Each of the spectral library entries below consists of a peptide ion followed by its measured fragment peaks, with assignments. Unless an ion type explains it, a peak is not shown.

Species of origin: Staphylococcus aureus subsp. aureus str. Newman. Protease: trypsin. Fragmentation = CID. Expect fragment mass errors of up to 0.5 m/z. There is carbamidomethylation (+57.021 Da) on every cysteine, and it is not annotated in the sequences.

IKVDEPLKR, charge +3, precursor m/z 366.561
242.1 43 b2
257.2 117 y4^2
312.7 255 y5-H2O^2
321.7 122 y5^2
329.0 82 y8^3
379.3 40 y6^2
428.8 999 y7^2
492.7 336 y8^2
513.5 34 y4
585.4 27 b5
Confidence: 0.99

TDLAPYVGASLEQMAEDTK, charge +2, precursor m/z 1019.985
330.2 41 b3
401.2 49 b4
563.4 56 y5
576.4 45 y10^2
643.3 23 b6-H2O
732.5 32 a7
742.4 55 b7-H2O
760.6 110 b7
761.5 32 b7 M+1
805.4 34 y7-NH3
811.3 109 y15-H2O^2
817.6 29 b8
820.2 999 y15^2
822.4 53 y7
823.4 36 y7 M+1
855.8 180 y16^2
933.5 24 y8-H2O
951.5 83 y8
952.4 39 y8 M+1
1064.6 91 y9
1065.6 40 y9 M+1
1088.7 26 b11
1151.6 192 y10
1152.6 73 y10 M+1
1217.8 28 b12
1218.7 24 b12 M+1
1222.7 82 y11
1279.7 556 y12
1280.6 308 y12 M+1
1345.8 46 b13
1378.7 112 y13
1379.9 55 y13 M+1
1458.8 173 b14-H2O
1476.9 28 b14
1529.7 77 b15-H2O
1621.8 35 y15-NH3
1638.9 305 y15
1639.9 201 y15 M+1
1677.0 31 b16
1792.0 23 b17
Confidence: 0.99

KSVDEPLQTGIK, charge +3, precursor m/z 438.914
199.2 92 b2-NH3
298.2 194 b3-NH3
328.8 312 b6^2
378.8 769 y7^2
385.3 507 b7^2
418.2 508 y4
419.2 88 y4 M+1
449.3 78 b8^2
546.4 933 y5
550.5 678 y10^2
559.3 541 b5
560.3 83 b5 M+1
656.4 397 b6
659.5 96 y6
752.5 87 b7-NH3
756.7 107 y7
769.5 999 b7
770.4 198 b7 M+1
Confidence: 0.99

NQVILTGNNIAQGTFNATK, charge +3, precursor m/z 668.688
243.2 147 b2
342.2 189 b3
455.3 337 b4
469.4 242 y9^2
477.8 143 b9^2
534.4 647 b10^2
568.4 275 b5
580.4 156 y5
651.5 999 b6-H2O
719.1 313 y14^2
738.4 626 y7
739.5 198 y7 M+1
775.7 320 y15^2
832.3 208 y16^2
848.6 143 y8-H2O
849.5 154 y8-NH3
866.5 410 y8
879.3 443 b17^2
881.7 281 y17^2
919.6 289 y9-H2O
937.6 912 y9
938.6 370 y9 M+1
954.6 342 b9
955.6 161 b9 M+1
Confidence: 0.99

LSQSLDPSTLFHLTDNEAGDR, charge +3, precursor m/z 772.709
558.4 85 y15^3
644.5 86 b6
694.2 133 y12^2
706.1 151 y19^3
735.0 138 y20^3
837.0 999 y15^2
894.5 786 y16^2
951.2 361 y17^2
994.6 605 y18^2
1050.0 168 y19-NH3^2 or y19-H2O^2
1058.7 98 y19^2
Confidence: 0.99